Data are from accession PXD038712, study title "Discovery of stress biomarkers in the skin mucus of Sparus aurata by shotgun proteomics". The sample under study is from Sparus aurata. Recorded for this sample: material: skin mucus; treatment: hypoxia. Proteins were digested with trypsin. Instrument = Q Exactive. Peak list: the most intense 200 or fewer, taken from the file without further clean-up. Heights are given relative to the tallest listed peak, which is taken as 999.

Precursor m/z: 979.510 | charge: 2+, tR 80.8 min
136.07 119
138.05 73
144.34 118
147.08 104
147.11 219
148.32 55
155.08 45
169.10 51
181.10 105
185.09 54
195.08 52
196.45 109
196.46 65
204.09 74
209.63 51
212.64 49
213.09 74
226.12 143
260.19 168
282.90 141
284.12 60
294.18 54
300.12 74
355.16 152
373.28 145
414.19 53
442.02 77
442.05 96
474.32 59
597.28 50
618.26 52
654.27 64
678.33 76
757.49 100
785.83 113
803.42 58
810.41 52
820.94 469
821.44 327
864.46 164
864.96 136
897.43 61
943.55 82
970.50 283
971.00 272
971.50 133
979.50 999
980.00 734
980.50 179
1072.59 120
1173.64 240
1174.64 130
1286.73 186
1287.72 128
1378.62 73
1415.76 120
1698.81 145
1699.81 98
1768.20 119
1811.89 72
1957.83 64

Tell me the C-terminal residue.
K, that is, lysine.

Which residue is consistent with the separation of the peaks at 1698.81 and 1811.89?
A residue mass of 113.08, that of leucine or isoleucine (L/I), matches the observed gap of 113.08.

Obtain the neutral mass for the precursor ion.
It comes to 1957.005 Da, via (m/z − 1.00728) × 2.

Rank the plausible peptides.
ETSPQELTEADREVLLK
Assignment confidence: confident, 99%
Next best: none found

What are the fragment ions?
147.11 y1, 185.09 internal SP, 213.09 b2-H2O, 226.12 internal PQ, 260.19 y2, 300.12 b3-H2O, 355.16 internal PQE, 373.28 y3, 414.19 internal TSPQ, 654.27 b6-H2O, 757.49 y6, 820.94 y14++, 821.44 y14++ isotope, 864.46 y15++, 864.96 y15++ isotope, 943.55 y8, 970.50 precursor-H2O++, 971.00 precursor-H2O++ isotope, 971.50 precursor-H2O++ 2nd isotope, 979.50 precursor++, 980.00 precursor++ isotope, 980.50 precursor++ 2nd isotope, 1072.59 y9, 1173.64 y10, 1174.64 y10 isotope, 1286.73 y11, 1287.72 y11 isotope, 1415.76 y12, 1698.81 b15, 1699.81 b15 isotope, 1811.89 b16

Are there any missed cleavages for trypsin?
1, after R12.

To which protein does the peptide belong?
NACHT domain-containing protein (A0A671YAD9), residues 427 to 443; number of other genes with the same peptide: 155.

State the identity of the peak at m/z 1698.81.
mz=1698.81; ion=b15; description=the first 15 residues (ETSPQELTEADREVL), charge 1+

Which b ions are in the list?
b15 and b16.